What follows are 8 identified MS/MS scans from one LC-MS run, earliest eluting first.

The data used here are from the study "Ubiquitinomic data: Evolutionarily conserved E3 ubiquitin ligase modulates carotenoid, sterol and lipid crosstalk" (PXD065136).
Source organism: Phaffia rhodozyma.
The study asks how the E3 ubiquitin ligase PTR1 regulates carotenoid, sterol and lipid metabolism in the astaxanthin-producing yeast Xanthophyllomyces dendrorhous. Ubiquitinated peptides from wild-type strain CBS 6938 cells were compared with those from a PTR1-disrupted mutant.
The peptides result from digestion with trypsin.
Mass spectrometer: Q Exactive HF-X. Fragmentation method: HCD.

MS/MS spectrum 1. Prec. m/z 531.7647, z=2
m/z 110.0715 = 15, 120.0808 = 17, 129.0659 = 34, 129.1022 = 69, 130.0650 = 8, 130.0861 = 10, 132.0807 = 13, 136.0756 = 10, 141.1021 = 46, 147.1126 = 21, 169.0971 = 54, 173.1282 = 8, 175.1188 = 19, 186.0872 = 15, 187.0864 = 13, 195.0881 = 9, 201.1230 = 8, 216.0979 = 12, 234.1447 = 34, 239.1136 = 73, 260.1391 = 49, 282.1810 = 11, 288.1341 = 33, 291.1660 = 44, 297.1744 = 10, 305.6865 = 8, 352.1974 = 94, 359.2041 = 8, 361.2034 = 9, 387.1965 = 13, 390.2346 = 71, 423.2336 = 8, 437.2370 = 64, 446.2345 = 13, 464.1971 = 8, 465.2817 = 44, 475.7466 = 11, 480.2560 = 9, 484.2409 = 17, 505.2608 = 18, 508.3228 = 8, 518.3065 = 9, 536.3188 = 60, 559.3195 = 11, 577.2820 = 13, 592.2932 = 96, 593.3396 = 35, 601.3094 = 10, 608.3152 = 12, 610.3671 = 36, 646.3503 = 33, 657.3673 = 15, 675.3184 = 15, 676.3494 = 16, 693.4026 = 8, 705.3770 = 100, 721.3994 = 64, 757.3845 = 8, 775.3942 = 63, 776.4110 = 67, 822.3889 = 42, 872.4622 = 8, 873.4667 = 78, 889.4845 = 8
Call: TWESLSPSR (good)
Neutral mass: 1061.515 Da
Order not fixed by the main ion series: T1-W2, P7-S8
Labelled peaks:
m/z 110.0715 = 15 unknown, 120.0808 = 17 unknown, 129.0659 = 34 unknown, 129.1022 = 69 unknown, 130.0650 = 8 unknown, 130.0861 = 10 unknown, 132.0807 = 13 unknown, 136.0756 = 10 unknown, 141.1021 = 46 unknown, 147.1126 = 21 unknown, 169.0971 = 54 unknown, 173.1282 = 8 unknown, 175.1188 = 19 y1, 186.0872 = 15 unknown, 187.0864 = 13 unknown, 195.0881 = 9 unknown, 201.1230 = 8 unknown, 216.0979 = 12 unknown, 234.1447 = 34 unknown, 239.1136 = 73 unknown, 260.1391 = 49 a2, 282.1810 = 11 unknown, 288.1341 = 33 b2, 291.1660 = 44 unknown, 297.1744 = 10 unknown, 305.6865 = 8 unknown, 352.1974 = 94 unknown, 359.2041 = 8 y3, 361.2034 = 9 unknown, 387.1965 = 13 unknown, 390.2346 = 71 unknown, 423.2336 = 8 unknown, 437.2370 = 64 unknown, 446.2345 = 13 y4, 464.1971 = 8 unknown, 465.2817 = 44 unknown, 475.7466 = 11 unknown, 480.2560 = 9 unknown, 484.2409 = 17 unknown, 505.2608 = 18 unknown, 508.3228 = 8 unknown, 518.3065 = 9 unknown, 536.3188 = 60 unknown, 559.3195 = 11 y5, 577.2820 = 13 unknown, 592.2932 = 96 unknown, 593.3396 = 35 unknown, 601.3094 = 10 unknown, 608.3152 = 12 unknown, 610.3671 = 36 unknown, 646.3503 = 33 y6, 657.3673 = 15 unknown, 675.3184 = 15 unknown, 676.3494 = 16 unknown, 693.4026 = 8 unknown, 705.3770 = 100 unknown, 721.3994 = 64 unknown, 757.3845 = 8 y7-H2O, 775.3942 = 63 y7, 776.4110 = 67 unknown, 822.3889 = 42 unknown, 872.4622 = 8 unknown, 873.4667 = 78 unknown, 889.4845 = 8 unknown

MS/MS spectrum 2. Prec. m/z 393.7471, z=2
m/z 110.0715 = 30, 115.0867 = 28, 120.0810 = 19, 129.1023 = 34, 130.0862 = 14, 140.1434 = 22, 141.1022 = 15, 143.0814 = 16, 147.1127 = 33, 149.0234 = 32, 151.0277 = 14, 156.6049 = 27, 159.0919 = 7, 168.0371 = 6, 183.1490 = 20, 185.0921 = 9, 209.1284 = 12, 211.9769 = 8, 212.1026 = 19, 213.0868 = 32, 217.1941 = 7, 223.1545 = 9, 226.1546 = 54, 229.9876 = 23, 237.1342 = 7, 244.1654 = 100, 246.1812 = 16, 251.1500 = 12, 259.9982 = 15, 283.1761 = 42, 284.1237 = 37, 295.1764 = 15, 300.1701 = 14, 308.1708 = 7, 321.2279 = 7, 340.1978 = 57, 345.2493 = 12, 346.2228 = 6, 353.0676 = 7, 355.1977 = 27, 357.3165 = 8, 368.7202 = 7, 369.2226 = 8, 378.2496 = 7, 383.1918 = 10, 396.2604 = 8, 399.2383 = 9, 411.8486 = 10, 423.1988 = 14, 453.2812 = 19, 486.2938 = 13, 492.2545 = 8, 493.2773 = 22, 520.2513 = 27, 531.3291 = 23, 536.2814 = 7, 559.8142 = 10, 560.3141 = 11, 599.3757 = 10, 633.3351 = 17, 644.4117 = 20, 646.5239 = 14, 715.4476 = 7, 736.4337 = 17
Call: AALWVVK (good)
Neutral mass: 785.480 Da
Order not fixed by the main ion series: none
Labelled peaks:
m/z 110.0715 = 30 unknown, 115.0867 = 28 a2, 120.0810 = 19 unknown, 129.1023 = 34 y1-H2O, 130.0862 = 14 y1-NH3, 140.1434 = 22 unknown, 141.1022 = 15 unknown, 143.0814 = 16 b2, 147.1127 = 33 y1, 149.0234 = 32 unknown, 151.0277 = 14 unknown, 156.6049 = 27 unknown, 159.0919 = 7 imm(W), 168.0371 = 6 unknown, 183.1490 = 20 unknown, 185.0921 = 9 unknown, 209.1284 = 12 unknown, 211.9769 = 8 unknown, 212.1026 = 19 unknown, 213.0868 = 32 unknown, 217.1941 = 7 unknown, 223.1545 = 9 unknown, 226.1546 = 54 unknown, 229.9876 = 23 unknown, 237.1342 = 7 unknown, 244.1654 = 100 unknown, 246.1812 = 16 y2, 251.1500 = 12 unknown, 259.9982 = 15 unknown, 283.1761 = 42 unknown, 284.1237 = 37 unknown, 295.1764 = 15 unknown, 300.1701 = 14 unknown, 308.1708 = 7 unknown, 321.2279 = 7 unknown, 340.1978 = 57 unknown, 345.2493 = 12 y3, 346.2228 = 6 unknown, 353.0676 = 7 unknown, 355.1977 = 27 unknown, 357.3165 = 8 unknown, 368.7202 = 7 unknown, 369.2226 = 8 unknown, 378.2496 = 7 unknown, 383.1918 = 10 unknown, 396.2604 = 8 unknown, 399.2383 = 9 unknown, 411.8486 = 10 unknown, 423.1988 = 14 unknown, 453.2812 = 19 unknown, 486.2938 = 13 unknown, 492.2545 = 8 unknown, 493.2773 = 22 unknown, 520.2513 = 27 unknown, 531.3291 = 23 y4, 536.2814 = 7 unknown, 559.8142 = 10 unknown, 560.3141 = 11 unknown, 599.3757 = 10 unknown, 633.3351 = 17 unknown, 644.4117 = 20 y5, 646.5239 = 14 unknown, 715.4476 = 7 y6, 736.4337 = 17 unknown

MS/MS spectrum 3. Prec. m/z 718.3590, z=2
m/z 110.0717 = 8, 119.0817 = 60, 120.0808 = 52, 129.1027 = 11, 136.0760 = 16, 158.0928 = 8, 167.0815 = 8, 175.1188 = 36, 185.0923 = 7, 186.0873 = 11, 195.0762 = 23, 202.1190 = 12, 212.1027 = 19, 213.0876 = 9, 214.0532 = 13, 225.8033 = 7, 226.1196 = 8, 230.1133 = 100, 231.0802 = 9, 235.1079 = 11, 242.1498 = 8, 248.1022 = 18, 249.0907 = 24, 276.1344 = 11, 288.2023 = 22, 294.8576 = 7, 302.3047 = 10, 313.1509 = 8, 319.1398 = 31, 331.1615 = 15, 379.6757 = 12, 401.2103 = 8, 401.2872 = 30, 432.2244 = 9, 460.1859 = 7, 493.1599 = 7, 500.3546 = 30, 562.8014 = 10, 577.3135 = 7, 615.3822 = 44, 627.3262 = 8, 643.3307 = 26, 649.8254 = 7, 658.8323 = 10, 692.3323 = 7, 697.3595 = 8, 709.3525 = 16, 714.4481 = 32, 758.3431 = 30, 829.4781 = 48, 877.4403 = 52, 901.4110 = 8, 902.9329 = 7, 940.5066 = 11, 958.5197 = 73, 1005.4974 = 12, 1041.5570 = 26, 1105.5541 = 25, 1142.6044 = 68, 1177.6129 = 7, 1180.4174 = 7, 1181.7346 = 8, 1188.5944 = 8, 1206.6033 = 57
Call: TQTM(+15.99)EDVDVILR (firm)
Neutral mass: 1434.703 Da
Order not fixed by the main ion series: T1-Q2
Labelled peaks:
m/z 110.0717 = 8 unknown, 119.0817 = 60 unknown, 120.0808 = 52 unknown, 129.1027 = 11 unknown, 136.0760 = 16 unknown, 158.0928 = 8 y1-NH3, 167.0815 = 8 unknown, 175.1188 = 36 y1, 185.0923 = 7 unknown, 186.0873 = 11 unknown, 195.0762 = 23 unknown, 202.1190 = 12 a2, 212.1027 = 19 b2-H2O, 213.0876 = 9 b2-NH3, 214.0532 = 13 unknown, 225.8033 = 7 unknown, 226.1196 = 8 unknown, 230.1133 = 100 b2, 231.0802 = 9 TM(+15.99)-H2O internal, 235.1079 = 11 unknown, 242.1498 = 8 unknown, 248.1022 = 18 unknown, 249.0907 = 24 TM(+15.99) internal, 276.1344 = 11 unknown, 288.2023 = 22 y2, 294.8576 = 7 unknown, 302.3047 = 10 unknown, 313.1509 = 8 b3-H2O, 319.1398 = 31 unknown, 331.1615 = 15 b3, 379.6757 = 12 unknown, 401.2103 = 8 unknown, 401.2872 = 30 y3, 432.2244 = 9 unknown, 460.1859 = 7 b4-H2O, 493.1599 = 7 TM(+15.99)ED internal, 500.3546 = 30 y4, 562.8014 = 10 unknown, 577.3135 = 7 unknown, 615.3822 = 44 y5, 627.3262 = 8 unknown, 643.3307 = 26 unknown, 649.8254 = 7 unknown, 658.8323 = 10 y11-H2O^2+, 692.3323 = 7 unknown, 697.3595 = 8 unknown, 709.3525 = 16 p-H2O^2+, 714.4481 = 32 y6, 758.3431 = 30 unknown, 829.4781 = 48 y7, 877.4403 = 52 unknown, 901.4110 = 8 unknown, 902.9329 = 7 unknown, 940.5066 = 11 y8-H2O, 958.5197 = 73 y8, 1005.4974 = 12 unknown, 1041.5570 = 26 y9-CH4SO, 1105.5541 = 25 y9, 1142.6044 = 68 y10-CH4SO, 1177.6129 = 7 unknown, 1180.4174 = 7 unknown, 1181.7346 = 8 unknown, 1188.5944 = 8 y10-H2O, 1206.6033 = 57 y10

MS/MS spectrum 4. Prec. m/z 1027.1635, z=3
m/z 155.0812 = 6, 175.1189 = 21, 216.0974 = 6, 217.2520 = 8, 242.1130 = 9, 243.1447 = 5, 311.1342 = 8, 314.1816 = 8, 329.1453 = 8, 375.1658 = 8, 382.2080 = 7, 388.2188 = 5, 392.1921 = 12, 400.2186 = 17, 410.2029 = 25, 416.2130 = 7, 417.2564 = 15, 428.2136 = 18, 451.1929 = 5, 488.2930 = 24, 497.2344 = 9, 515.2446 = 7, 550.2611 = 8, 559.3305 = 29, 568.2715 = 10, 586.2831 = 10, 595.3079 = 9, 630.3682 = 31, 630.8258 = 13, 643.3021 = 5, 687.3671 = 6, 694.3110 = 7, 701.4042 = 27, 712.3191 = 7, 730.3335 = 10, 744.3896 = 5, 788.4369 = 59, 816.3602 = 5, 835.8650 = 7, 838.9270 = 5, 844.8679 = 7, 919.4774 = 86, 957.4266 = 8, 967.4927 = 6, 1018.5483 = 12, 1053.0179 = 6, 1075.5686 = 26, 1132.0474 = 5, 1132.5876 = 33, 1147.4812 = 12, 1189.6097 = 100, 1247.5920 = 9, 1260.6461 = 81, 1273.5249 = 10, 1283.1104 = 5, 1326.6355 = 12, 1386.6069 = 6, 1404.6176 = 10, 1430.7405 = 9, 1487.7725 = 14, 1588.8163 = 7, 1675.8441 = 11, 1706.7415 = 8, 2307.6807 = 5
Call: GPSSVSAGSSSAGDGSLSTGGIAGGGVMSAAAAK(+114.04)R (firm)
Neutral mass: 3078.469 Da
Order not fixed by the main ion series: G1-P2, S11-A12, G13-D14, G15-L17
Labelled peaks:
m/z 155.0812 = 6 b2, 175.1189 = 21 y1, 216.0974 = 6 SAG internal, 217.2520 = 8 unknown, 242.1130 = 9 b3, 243.1447 = 5 unknown, 311.1342 = 8 b4-H2O, 314.1816 = 8 AK(+114.04) internal, 329.1453 = 8 b4, 375.1658 = 8 GVMS internal, 382.2080 = 7 unknown, 388.2188 = 5 unknown, 392.1921 = 12 unknown, 400.2186 = 17 a5, 410.2029 = 25 b5-H2O, 416.2130 = 7 unknown, 417.2564 = 15 y2, 428.2136 = 18 b5, 451.1929 = 5 unknown, 488.2930 = 24 y3, 497.2344 = 9 b6-H2O, 515.2446 = 7 b6, 550.2611 = 8 unknown, 559.3305 = 29 y4, 568.2715 = 10 b7-H2O, 586.2831 = 10 b7, 595.3079 = 9 y12^2+, 630.3682 = 31 y5, 630.8258 = 13 y13^2+, 643.3021 = 5 b8, 687.3671 = 6 y14^2+, 694.3110 = 7 unknown, 701.4042 = 27 y6, 712.3191 = 7 b9-H2O, 730.3335 = 10 b9, 744.3896 = 5 y16^2+, 788.4369 = 59 y7, 816.3602 = 5 unknown, 835.8650 = 7 unknown, 838.9270 = 5 unknown, 844.8679 = 7 unknown, 919.4774 = 86 y8, 957.4266 = 8 b12-H2O, 967.4927 = 6 unknown, 1018.5483 = 12 y9, 1053.0179 = 6 y23^2+, 1075.5686 = 26 y10, 1132.0474 = 5 y25^2+, 1132.5876 = 33 y11, 1147.4812 = 12 b14, 1189.6097 = 100 y12, 1247.5920 = 9 y28^2+, 1260.6461 = 81 y13, 1273.5249 = 10 b16-H2O, 1283.1104 = 5 y29^2+, 1326.6355 = 12 y30^2+, 1386.6069 = 6 b17-H2O, 1404.6176 = 10 b17, 1430.7405 = 9 y15, 1487.7725 = 14 y16, 1588.8163 = 7 y17, 1675.8441 = 11 y18, 1706.7415 = 8 b21, 2307.6807 = 5 unknown

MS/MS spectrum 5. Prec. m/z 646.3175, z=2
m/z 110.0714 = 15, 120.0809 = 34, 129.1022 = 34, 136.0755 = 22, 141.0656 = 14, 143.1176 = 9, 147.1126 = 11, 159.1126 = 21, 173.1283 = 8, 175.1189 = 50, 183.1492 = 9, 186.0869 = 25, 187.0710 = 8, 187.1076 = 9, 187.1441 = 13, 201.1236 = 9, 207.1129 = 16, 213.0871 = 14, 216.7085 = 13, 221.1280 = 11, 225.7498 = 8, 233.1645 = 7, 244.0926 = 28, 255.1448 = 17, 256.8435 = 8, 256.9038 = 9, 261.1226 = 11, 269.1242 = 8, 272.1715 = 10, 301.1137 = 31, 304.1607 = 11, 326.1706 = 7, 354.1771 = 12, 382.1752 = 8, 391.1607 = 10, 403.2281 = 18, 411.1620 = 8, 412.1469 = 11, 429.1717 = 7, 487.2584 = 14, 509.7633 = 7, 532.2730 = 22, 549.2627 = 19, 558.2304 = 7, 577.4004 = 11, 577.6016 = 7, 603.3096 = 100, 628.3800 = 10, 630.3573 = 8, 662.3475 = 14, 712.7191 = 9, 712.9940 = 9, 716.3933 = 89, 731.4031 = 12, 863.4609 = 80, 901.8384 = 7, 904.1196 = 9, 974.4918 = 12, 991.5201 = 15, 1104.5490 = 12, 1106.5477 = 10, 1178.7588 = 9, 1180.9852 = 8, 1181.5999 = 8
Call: GGADQFIAEVER (firm)
Neutral mass: 1290.620 Da
Order not fixed by the main ion series: G1-A3
Labelled peaks:
m/z 110.0714 = 15 unknown, 120.0809 = 34 imm(F), 129.1022 = 34 unknown, 136.0755 = 22 unknown, 141.0656 = 14 unknown, 143.1176 = 9 unknown, 147.1126 = 11 unknown, 159.1126 = 21 unknown, 173.1283 = 8 unknown, 175.1189 = 50 y1, 183.1492 = 9 unknown, 186.0869 = 25 b3, 187.0710 = 8 AD internal, 187.1076 = 9 unknown, 187.1441 = 13 unknown, 201.1236 = 9 unknown, 207.1129 = 16 unknown, 213.0871 = 14 unknown, 216.7085 = 13 unknown, 221.1280 = 11 unknown, 225.7498 = 8 unknown, 233.1645 = 7 unknown, 244.0926 = 28 DQ internal, 255.1448 = 17 unknown, 256.8435 = 8 unknown, 256.9038 = 9 unknown, 261.1226 = 11 unknown, 269.1242 = 8 unknown, 272.1715 = 10 unknown, 301.1137 = 31 b4, 304.1607 = 11 y2, 326.1706 = 7 unknown, 354.1771 = 12 unknown, 382.1752 = 8 unknown, 391.1607 = 10 DQF internal, 403.2281 = 18 y3, 411.1620 = 8 b5-H2O, 412.1469 = 11 b5-NH3, 429.1717 = 7 b5, 487.2584 = 14 y8-H2O^2+, 509.7633 = 7 unknown, 532.2730 = 22 y4, 549.2627 = 19 unknown, 558.2304 = 7 b6-H2O, 577.4004 = 11 unknown, 577.6016 = 7 unknown, 603.3096 = 100 y5, 628.3800 = 10 unknown, 630.3573 = 8 unknown, 662.3475 = 14 unknown, 712.7191 = 9 unknown, 712.9940 = 9 unknown, 716.3933 = 89 y6, 731.4031 = 12 unknown, 863.4609 = 80 y7, 901.8384 = 7 unknown, 904.1196 = 9 unknown, 974.4918 = 12 y8-NH3, 991.5201 = 15 y8, 1104.5490 = 12 unknown, 1106.5477 = 10 y9, 1178.7588 = 9 unknown, 1180.9852 = 8 unknown, 1181.5999 = 8 unknown

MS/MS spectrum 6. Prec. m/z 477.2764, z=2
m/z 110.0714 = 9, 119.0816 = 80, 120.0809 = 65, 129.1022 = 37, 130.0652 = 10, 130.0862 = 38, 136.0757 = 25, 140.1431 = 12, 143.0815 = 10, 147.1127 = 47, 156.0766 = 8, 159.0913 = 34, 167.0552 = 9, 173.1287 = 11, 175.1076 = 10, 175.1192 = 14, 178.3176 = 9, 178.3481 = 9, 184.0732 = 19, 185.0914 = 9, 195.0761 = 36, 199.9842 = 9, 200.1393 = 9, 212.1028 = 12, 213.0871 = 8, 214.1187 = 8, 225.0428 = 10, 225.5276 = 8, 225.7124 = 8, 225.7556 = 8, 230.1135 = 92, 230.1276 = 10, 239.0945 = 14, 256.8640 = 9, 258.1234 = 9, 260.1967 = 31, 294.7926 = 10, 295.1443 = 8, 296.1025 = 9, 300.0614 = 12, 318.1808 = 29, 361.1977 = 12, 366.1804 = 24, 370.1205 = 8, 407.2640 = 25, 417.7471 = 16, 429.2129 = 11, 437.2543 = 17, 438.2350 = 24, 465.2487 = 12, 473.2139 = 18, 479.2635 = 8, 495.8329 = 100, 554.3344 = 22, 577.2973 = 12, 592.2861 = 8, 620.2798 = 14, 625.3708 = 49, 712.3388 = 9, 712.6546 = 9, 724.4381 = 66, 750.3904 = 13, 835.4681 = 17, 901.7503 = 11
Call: TQVAFFLK (firm)
Neutral mass: 952.538 Da
Order not fixed by the main ion series: T1-Q2
Labelled peaks:
m/z 110.0714 = 9 unknown, 119.0816 = 80 unknown, 120.0809 = 65 imm(F), 129.1022 = 37 y1-H2O, 130.0652 = 10 unknown, 130.0862 = 38 y1-NH3, 136.0757 = 25 unknown, 140.1431 = 12 unknown, 143.0815 = 10 unknown, 147.1127 = 47 y1, 156.0766 = 8 unknown, 159.0913 = 34 unknown, 167.0552 = 9 unknown, 173.1287 = 11 unknown, 175.1076 = 10 unknown, 175.1192 = 14 unknown, 178.3176 = 9 unknown, 178.3481 = 9 unknown, 184.0732 = 19 unknown, 185.0914 = 9 unknown, 195.0761 = 36 unknown, 199.9842 = 9 unknown, 200.1393 = 9 unknown, 212.1028 = 12 b2-H2O, 213.0871 = 8 b2-NH3, 214.1187 = 8 unknown, 225.0428 = 10 unknown, 225.5276 = 8 unknown, 225.7124 = 8 unknown, 225.7556 = 8 unknown, 230.1135 = 92 b2, 230.1276 = 10 unknown, 239.0945 = 14 unknown, 256.8640 = 9 unknown, 258.1234 = 9 unknown, 260.1967 = 31 y2, 294.7926 = 10 unknown, 295.1443 = 8 unknown, 296.1025 = 9 unknown, 300.0614 = 12 unknown, 318.1808 = 29 VAF internal, 361.1977 = 12 unknown, 366.1804 = 24 AFF internal, 370.1205 = 8 unknown, 407.2640 = 25 y3, 417.7471 = 16 unknown, 429.2129 = 11 unknown, 437.2543 = 17 unknown, 438.2350 = 24 unknown, 465.2487 = 12 VAFF internal, 473.2139 = 18 unknown, 479.2635 = 8 AFFL internal, 495.8329 = 100 unknown, 554.3344 = 22 y4, 577.2973 = 12 unknown, 592.2861 = 8 unknown, 620.2798 = 14 unknown, 625.3708 = 49 y5, 712.3388 = 9 unknown, 712.6546 = 9 unknown, 724.4381 = 66 y6, 750.3904 = 13 unknown, 835.4681 = 17 y7-NH3, 901.7503 = 11 unknown

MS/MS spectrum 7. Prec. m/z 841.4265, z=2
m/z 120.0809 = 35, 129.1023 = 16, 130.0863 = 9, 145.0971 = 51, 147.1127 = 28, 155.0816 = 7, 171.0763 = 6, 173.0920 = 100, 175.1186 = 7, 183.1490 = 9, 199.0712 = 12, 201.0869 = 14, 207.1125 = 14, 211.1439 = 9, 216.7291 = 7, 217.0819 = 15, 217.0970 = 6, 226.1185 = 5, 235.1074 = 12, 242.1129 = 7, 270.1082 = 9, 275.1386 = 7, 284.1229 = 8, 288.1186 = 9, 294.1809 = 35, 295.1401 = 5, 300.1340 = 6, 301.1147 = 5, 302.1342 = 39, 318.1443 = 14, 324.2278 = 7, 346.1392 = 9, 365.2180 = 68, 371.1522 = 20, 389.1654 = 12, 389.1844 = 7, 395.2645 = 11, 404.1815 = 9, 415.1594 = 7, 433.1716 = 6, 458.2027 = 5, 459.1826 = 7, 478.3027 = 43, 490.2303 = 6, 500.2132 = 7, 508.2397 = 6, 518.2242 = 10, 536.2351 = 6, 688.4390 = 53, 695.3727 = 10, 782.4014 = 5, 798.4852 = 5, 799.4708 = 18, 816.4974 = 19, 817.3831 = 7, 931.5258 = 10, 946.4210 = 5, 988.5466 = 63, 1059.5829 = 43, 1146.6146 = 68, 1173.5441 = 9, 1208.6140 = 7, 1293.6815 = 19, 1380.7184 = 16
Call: TAESFSAGDQPIIAFK (firm)
Neutral mass: 1680.838 Da
Order not fixed by the main ion series: T1-A2, P11-I12
Labelled peaks:
m/z 120.0809 = 35 imm(F), 129.1023 = 16 y1-H2O, 130.0863 = 9 y1-NH3, 145.0971 = 51 a2, 147.1127 = 28 y1, 155.0816 = 7 b2-H2O, 171.0763 = 6 unknown, 173.0920 = 100 b2, 175.1186 = 7 unknown, 183.1490 = 9 PI-CO internal, 199.0712 = 12 ES-H2O internal, 201.0869 = 14 AE internal, 207.1125 = 14 SF-CO internal, 211.1439 = 9 PI internal, 216.7291 = 7 unknown, 217.0819 = 15 ES internal, 217.0970 = 6 SF-H2O internal, 226.1185 = 5 QP internal, 235.1074 = 12 SF internal, 242.1129 = 7 unknown, 270.1082 = 9 AES-H2O internal, 275.1386 = 7 unknown, 284.1229 = 8 b3-H2O, 288.1186 = 9 AES internal, 294.1809 = 35 y2, 295.1401 = 5 unknown, 300.1340 = 6 unknown, 301.1147 = 5 GDQ internal, 302.1342 = 39 b3, 318.1443 = 14 unknown, 324.2278 = 7 PII internal, 346.1392 = 9 unknown, 365.2180 = 68 y3, 371.1522 = 20 b4-H2O, 389.1654 = 12 b4, 389.1844 = 7 unknown, 395.2645 = 11 PIIA internal, 404.1815 = 9 unknown, 415.1594 = 7 unknown, 433.1716 = 6 unknown, 458.2027 = 5 unknown, 459.1826 = 7 unknown, 478.3027 = 43 y4, 490.2303 = 6 unknown, 500.2132 = 7 unknown, 508.2397 = 6 a5, 518.2242 = 10 b5-H2O, 536.2351 = 6 b5, 688.4390 = 53 y6, 695.3727 = 10 unknown, 782.4014 = 5 unknown, 798.4852 = 5 unknown, 799.4708 = 18 y7-NH3, 816.4974 = 19 y7, 817.3831 = 7 unknown, 931.5258 = 10 y8, 946.4210 = 5 unknown, 988.5466 = 63 y9, 1059.5829 = 43 y10, 1146.6146 = 68 y11, 1173.5441 = 9 unknown, 1208.6140 = 7 unknown, 1293.6815 = 19 y12, 1380.7184 = 16 y13

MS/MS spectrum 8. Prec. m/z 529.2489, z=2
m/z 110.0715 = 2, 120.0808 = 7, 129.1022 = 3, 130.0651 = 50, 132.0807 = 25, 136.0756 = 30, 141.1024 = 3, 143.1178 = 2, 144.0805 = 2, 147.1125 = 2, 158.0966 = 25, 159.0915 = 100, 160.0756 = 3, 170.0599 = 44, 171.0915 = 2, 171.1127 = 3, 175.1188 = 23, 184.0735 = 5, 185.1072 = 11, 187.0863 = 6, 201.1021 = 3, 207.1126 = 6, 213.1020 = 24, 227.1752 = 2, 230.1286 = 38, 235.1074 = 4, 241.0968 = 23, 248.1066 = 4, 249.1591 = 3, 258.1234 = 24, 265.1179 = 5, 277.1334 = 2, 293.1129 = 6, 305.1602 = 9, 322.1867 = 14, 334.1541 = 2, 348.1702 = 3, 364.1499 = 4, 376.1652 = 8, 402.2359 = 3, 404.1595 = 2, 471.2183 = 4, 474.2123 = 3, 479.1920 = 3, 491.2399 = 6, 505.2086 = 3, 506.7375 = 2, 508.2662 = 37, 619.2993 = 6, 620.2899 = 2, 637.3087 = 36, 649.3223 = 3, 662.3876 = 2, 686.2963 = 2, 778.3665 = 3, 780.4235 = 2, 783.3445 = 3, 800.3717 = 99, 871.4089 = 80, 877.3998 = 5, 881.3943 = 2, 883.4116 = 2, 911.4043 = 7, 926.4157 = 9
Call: WAYEWFR (firm)
Neutral mass: 1056.483 Da
Order not fixed by the main ion series: none
Labelled peaks:
m/z 110.0715 = 2 unknown, 120.0808 = 7 imm(F), 129.1022 = 3 unknown, 130.0651 = 50 unknown, 132.0807 = 25 unknown, 136.0756 = 30 imm(Y), 141.1024 = 3 unknown, 143.1178 = 2 unknown, 144.0805 = 2 unknown, 147.1125 = 2 unknown, 158.0966 = 25 unknown, 159.0915 = 100 imm(W), 160.0756 = 3 unknown, 170.0599 = 44 unknown, 171.0915 = 2 unknown, 171.1127 = 3 unknown, 175.1188 = 23 y1, 184.0735 = 5 unknown, 185.1072 = 11 unknown, 187.0863 = 6 unknown, 201.1021 = 3 unknown, 207.1126 = 6 AY-CO internal, 213.1020 = 24 unknown, 227.1752 = 2 unknown, 230.1286 = 38 a2, 235.1074 = 4 AY internal, 241.0968 = 23 unknown, 248.1066 = 4 unknown, 249.1591 = 3 unknown, 258.1234 = 24 b2, 265.1179 = 5 YE-CO internal, 277.1334 = 2 unknown, 293.1129 = 6 YE internal, 305.1602 = 9 y2-NH3, 322.1867 = 14 y2, 334.1541 = 2 WF internal, 348.1702 = 3 unknown, 364.1499 = 4 AYE internal, 376.1652 = 8 unknown, 402.2359 = 3 unknown, 404.1595 = 2 unknown, 471.2183 = 4 unknown, 474.2123 = 3 unknown, 479.1920 = 3 YEW internal, 491.2399 = 6 y3-NH3, 505.2086 = 3 unknown, 506.7375 = 2 unknown, 508.2662 = 37 y3, 619.2993 = 6 y4-H2O, 620.2899 = 2 unknown, 637.3087 = 36 y4, 649.3223 = 3 unknown, 662.3876 = 2 unknown, 686.2963 = 2 unknown, 778.3665 = 3 unknown, 780.4235 = 2 unknown, 783.3445 = 3 y5-NH3, 800.3717 = 99 y5, 871.4089 = 80 y6, 877.3998 = 5 unknown, 881.3943 = 2 unknown, 883.4116 = 2 unknown, 911.4043 = 7 unknown, 926.4157 = 9 unknown